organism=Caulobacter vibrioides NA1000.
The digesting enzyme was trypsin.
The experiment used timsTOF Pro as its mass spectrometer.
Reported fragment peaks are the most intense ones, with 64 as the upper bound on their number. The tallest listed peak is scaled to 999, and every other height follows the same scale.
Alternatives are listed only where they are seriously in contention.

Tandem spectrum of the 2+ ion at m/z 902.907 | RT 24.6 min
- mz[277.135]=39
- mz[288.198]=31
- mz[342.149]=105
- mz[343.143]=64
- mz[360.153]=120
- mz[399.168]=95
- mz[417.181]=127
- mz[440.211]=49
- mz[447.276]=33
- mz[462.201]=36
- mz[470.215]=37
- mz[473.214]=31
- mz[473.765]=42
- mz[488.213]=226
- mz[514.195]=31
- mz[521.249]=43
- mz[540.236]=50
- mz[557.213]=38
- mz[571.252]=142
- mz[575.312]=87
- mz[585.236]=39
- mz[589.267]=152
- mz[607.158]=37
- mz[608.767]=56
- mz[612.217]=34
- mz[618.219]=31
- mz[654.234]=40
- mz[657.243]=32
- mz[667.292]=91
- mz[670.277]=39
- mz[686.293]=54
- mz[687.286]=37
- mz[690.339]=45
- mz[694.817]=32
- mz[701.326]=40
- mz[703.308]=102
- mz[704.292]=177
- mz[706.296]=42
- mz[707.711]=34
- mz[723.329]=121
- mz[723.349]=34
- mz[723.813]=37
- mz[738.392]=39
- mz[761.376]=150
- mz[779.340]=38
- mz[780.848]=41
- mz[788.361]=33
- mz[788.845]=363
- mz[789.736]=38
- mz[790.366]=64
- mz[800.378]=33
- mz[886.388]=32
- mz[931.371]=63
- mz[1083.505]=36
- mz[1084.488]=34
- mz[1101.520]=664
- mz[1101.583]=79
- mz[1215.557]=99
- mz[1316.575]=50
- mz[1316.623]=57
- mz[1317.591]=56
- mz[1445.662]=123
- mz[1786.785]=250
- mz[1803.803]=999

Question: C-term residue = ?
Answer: Arginine, symbol R.

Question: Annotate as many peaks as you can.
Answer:
288.198,y2
575.312,y5
690.339,y6
761.376,y7
1101.520,y10
608.767,y11^2
1317.591,y12
694.817,y13^2
1445.662,y14
723.329,y14^2
788.845,y15^2
360.153,b3
417.181,b4
488.213,b5
589.267,b6
704.292,b7
1083.505,y10-H2O
1084.488,y10-NH3
342.149,b3-H2O
399.168,b4-H2O
470.215,b5-H2O
571.252,b6-H2O
686.293,b7-H2O

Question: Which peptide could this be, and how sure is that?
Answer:
  EVMGATN[Deamidated]PENADEGTIR (confidence 99%)

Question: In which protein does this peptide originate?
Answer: Nucleoside diphosphate kinase (ndk, B8GW43), residues 87 to 103.

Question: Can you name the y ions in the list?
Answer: y2, y5, y6, y7, y10, y11, y12, y13, y14 and y15.

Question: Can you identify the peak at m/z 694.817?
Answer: The signal at m/z 694.817 is annotated y13^2: the last 13 residues (ATNPENADEGTIR), charge 2+.